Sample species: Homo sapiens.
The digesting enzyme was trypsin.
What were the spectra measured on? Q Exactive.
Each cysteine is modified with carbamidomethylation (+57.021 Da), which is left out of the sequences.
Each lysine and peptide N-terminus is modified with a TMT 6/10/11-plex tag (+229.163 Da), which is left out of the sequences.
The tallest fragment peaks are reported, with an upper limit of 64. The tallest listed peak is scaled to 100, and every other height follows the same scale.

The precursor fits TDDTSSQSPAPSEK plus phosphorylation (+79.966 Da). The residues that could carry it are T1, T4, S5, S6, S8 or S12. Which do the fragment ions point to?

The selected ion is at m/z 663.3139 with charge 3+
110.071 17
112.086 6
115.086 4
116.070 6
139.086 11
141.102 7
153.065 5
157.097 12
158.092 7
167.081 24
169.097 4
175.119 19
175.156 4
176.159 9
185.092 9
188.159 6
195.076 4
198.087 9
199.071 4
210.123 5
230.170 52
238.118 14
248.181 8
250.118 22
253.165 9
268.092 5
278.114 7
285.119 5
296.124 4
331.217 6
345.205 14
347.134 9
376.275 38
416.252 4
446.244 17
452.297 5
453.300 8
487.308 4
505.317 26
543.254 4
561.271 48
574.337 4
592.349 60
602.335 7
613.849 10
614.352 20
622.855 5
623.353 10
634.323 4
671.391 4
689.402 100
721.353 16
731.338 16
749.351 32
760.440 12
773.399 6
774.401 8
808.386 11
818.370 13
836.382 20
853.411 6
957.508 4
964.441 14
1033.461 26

Answer: S8 (TDDTSSQS[+79.9663]PAPSEK). Putting the modification on S8 matches b6+ at 836.382 and b7+ at 964.441; putting it on S6 does not. The ion evidence from b5+ at 749.351, b6+ at 836.382 and b7+ at 964.441 matches a modified S8 and not a modification on S5. Take b5+ at 749.351, b6+ at 836.382 and b7+ at 964.441: this evidence fits S8 and not T4.

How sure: near certain, 99%
Fragment ions:
PA-CO internal	141.102
PS-CO internal	157.097
PS-H2O internal	167.081
PA internal	169.097
PS internal	185.092
tag ion	230.170
y2++	253.165
b1+	331.217
y4++	345.205
y1+	376.275
b2+	446.244
y2-H2O+	487.308
y2+	505.317
b3+	561.271
y3-H2O+	574.337
y3+	592.349
y4-H2O+	671.391
y4+	689.402
a5+	721.353
b5-H2O+	731.338
b5+	749.351
y5+	760.440
a6+	808.386
b6-H2O+	818.370
b6+	836.382
b7+	964.441
b8-H3PO4+	1033.461